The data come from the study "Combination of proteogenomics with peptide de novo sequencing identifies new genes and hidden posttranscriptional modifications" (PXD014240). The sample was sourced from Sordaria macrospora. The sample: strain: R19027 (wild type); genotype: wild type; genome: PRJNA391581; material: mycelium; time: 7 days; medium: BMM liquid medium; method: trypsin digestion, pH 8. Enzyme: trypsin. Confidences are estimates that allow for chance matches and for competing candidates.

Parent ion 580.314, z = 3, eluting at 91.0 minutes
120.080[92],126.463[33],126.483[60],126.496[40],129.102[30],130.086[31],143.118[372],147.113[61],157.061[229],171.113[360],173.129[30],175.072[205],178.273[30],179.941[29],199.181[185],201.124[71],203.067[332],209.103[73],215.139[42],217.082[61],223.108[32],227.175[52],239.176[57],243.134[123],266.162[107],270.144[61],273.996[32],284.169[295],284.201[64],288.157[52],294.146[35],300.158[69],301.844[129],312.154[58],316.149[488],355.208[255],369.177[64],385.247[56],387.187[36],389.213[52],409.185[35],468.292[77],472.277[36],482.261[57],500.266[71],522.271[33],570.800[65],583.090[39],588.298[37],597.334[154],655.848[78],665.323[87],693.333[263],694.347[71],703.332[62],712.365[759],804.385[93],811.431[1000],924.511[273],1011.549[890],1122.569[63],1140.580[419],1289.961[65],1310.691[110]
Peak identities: 811.43 (y7); 1011.55 (y9); 712.37 (y6); 316.15 (b3); 1140.58 (y10); 143.12 (internal LG-CO); 171.11 (internal LG); 203.07 (b2); 284.17 (y2); 924.51 (y8); 355.21 (y3); 175.07 (a2); 199.18 (internal IL-CO); 597.33 (y5); 243.13 (internal LE); 1310.69 (y12); 266.16 (y2-H2O); 655.85 (y12^2); 468.29 (y4); 209.10 (internal AH); 201.12 (internal SL); 694.35 (y6-H2O); 570.80 (y10^2); 1122.57 (y10-H2O); 147.11 (y1); 217.08 (internal ES); 288.16 (a3); 227.18 (internal IL); 215.14 (internal LE-CO); 387.19 (internal GLES); 130.09 (y1-NH3); 173.13 (internal SL-CO); 129.10 (y1-H2O)
Best candidate: SDILGLESLVDEIAHK
Confidence: 99%
Modified residues: none | Monoisotopic mass: 1737.9149 Da | Intensity explained: 77% | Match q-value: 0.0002 | Protein: Catechol dioxygenase (SMACR_00655, A0A8S8ZV27) | Stretches of unproven order: S1-D2, G5-L6